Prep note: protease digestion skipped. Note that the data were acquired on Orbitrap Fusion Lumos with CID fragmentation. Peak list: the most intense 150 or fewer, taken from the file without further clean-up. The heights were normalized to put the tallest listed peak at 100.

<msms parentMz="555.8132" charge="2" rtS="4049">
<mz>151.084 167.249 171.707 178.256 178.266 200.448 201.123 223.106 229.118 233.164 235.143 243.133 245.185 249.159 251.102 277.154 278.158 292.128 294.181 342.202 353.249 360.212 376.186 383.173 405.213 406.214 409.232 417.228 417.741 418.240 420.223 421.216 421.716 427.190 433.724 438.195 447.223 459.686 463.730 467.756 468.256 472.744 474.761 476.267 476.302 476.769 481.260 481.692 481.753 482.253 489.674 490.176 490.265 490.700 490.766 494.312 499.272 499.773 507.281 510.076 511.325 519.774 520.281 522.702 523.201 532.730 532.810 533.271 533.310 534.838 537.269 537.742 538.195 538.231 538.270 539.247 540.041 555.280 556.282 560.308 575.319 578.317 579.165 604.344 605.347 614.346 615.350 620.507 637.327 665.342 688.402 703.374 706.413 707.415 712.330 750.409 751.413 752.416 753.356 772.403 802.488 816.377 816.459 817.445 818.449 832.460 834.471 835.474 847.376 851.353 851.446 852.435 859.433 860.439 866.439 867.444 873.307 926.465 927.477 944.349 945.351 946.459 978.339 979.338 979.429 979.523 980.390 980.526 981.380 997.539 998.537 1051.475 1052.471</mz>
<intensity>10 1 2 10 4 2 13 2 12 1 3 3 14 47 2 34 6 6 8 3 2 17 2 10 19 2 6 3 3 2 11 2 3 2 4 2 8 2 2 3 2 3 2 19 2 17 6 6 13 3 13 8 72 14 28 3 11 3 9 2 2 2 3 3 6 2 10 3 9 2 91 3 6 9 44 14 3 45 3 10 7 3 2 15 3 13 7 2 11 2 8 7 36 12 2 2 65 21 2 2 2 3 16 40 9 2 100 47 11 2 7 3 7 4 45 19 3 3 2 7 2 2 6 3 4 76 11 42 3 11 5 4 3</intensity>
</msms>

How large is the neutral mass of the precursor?
1109.612 Da. Working: subtract the proton mass 1.00728 from the m/z, then multiply by 2.

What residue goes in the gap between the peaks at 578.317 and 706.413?
Gap: 128.096 | Match: lysine (K) | Residue mass: 128.095

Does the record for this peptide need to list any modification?
No reportable modification.

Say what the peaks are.
201.123 (int. DL-CO), 229.118 (int. DL), 245.185 (y2), 249.159 (a2), 277.154 (b2), 278.158 (b2 isotope), 292.128 (int. YQ), 342.202 (y3-H2O), 360.212 (y3), 376.186 (int. FDL), 405.213 (b3), 406.214 (b3 isotope), 417.741 (y7^2+), 418.240 (y7^2+ isotope), 420.223 (int. YQK), 433.724 (b7^2+), 447.223 (int. AFDL), 481.260 (b8-H2O^2+), 481.753 (b8-NH3^2+), 482.253 (b8-NH3^2+ isotope), 490.265 (b8^2+), 490.766 (b8^2+ isotope), 499.272 (y8^2+), 499.773 (y8^2+ isotope), 507.281 (y4), 560.308 (y5-H2O), 578.317 (y5), 604.344 (b5), 605.347 (b5 isotope), 688.402 (y6-H2O), 706.413 (y6), 707.415 (y6 isotope), 751.413 (b6), 752.416 (b6 isotope), 816.459 (y7-H2O), 817.445 (y7-NH3), 818.449 (y7-NH3 isotope), 834.471 (y7), 835.474 (y7 isotope), 866.439 (b7), 867.444 (b7 isotope), 979.523 (b8), 980.526 (b8 isotope), 997.539 (y8), 998.537 (y8 isotope)

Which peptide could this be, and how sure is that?
IYQKAFDLI
Match confidence: high

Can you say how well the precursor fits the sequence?
We calculate m/z 555.8133, so the error is -0.2 ppm.

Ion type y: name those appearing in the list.
y2, y3, y4, y5, y6, y7 and y8.

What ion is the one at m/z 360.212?
At m/z 360.212: y3, corresponding to the last 3 residues (DLI), charge 1+.

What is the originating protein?
Importin subunit alpha-5 (KPNA1, P52294), residues 492 to 500; it is shared, with other genes numbering 2.